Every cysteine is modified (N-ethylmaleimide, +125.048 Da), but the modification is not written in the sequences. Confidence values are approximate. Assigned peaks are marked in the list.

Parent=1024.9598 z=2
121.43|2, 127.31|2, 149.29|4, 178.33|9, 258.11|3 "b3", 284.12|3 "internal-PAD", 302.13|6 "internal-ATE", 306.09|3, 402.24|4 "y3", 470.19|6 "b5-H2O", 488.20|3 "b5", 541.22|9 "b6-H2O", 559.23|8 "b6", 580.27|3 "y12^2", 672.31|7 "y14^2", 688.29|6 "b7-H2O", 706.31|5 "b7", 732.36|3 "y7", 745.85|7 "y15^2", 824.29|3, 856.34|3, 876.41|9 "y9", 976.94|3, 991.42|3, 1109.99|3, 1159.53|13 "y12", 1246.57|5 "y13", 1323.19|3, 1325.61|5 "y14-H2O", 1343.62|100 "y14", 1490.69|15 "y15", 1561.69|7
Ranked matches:
1) DAATEAFPSPADGSSAGDNLR - 90%
Formula: C84H129N25O35 | Theoretical neutral mass: 2047.9083 Da | Mass error: -1.6 ppm | Share of listed intensity explained: 84% | Cleavages seen: 9 of 20 | Source protein: BY PROTMAP: gi|472587622|gb|EMS25118.1| kinesin family member 4/7/21/27 [Rhodosporidium toruloides NP11] gi|647398671|emb|CDR42794.1| RHTO0S07e04192g1_1 [Rhodosporidium toruloides] (FGENESH: predicted gene_7.112, A0A0K3CKY8) | Species: Rhodotorula toruloides | Measured neutral mass: 2047.905 Da

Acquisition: Organisms in this study: Yarrowia lipolytica and Rhodotorula toruloides. Recorded for this sample: strain: IFO0880; material: cells; method: label-free data-dependent acquisition, Orbitrap Fusion Lumos. Digestion protease: trypsin. How were the ions fragmented? By HCD.